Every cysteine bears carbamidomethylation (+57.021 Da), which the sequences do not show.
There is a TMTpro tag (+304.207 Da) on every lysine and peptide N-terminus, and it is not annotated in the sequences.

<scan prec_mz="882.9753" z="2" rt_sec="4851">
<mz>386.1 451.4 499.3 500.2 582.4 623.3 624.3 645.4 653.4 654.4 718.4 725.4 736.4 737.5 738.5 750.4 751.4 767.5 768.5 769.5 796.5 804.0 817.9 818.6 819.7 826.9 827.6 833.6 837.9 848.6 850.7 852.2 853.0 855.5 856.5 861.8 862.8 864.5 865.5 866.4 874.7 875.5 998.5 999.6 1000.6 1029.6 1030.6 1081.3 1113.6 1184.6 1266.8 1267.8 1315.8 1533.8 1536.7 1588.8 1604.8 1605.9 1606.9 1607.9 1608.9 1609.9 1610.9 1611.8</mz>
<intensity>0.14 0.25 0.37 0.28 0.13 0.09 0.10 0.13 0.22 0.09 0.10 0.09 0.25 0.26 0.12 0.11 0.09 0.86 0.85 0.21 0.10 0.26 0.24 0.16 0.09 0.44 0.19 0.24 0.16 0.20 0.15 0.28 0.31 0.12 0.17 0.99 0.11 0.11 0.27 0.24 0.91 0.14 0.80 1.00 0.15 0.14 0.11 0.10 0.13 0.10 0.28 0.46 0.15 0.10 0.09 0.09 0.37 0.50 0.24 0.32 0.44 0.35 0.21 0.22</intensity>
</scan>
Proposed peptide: SSGSLFN(deam)NAMK (very strong)
Error: -0.7 ppm | Share of listed intensity explained: 20% | Bonds covered: 6 of 10 | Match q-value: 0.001
Assignments: 451.4 [y1+] | 582.4 [y2+] | 653.4 [y3+] | 767.5 [y4+] | 1029.6 [y6+] | 623.3 [b4+] | 736.4 [b5+] | 998.5 [b7+] | 750.4 [y4-NH3+] | 718.4 [b5-H2O+] | 865.5 [b6-H2O+ or y5-NH3+] | 654.4 [y3+ 13C] | 1030.6 [y6+ 13C]

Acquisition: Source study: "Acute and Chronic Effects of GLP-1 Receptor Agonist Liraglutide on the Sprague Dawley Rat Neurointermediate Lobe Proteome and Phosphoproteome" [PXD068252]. The sample originates from Rattus norvegicus. Experimental condition: material: neurointermediate lobe of pituitary; strain: Sprague Dawley; fraction: 12. Proteins were proteolysed with trypsin. MS2 spectra: CID, acquired on Orbitrap Fusion Lumos. Fragment m/z values are accurate only to about 0.5.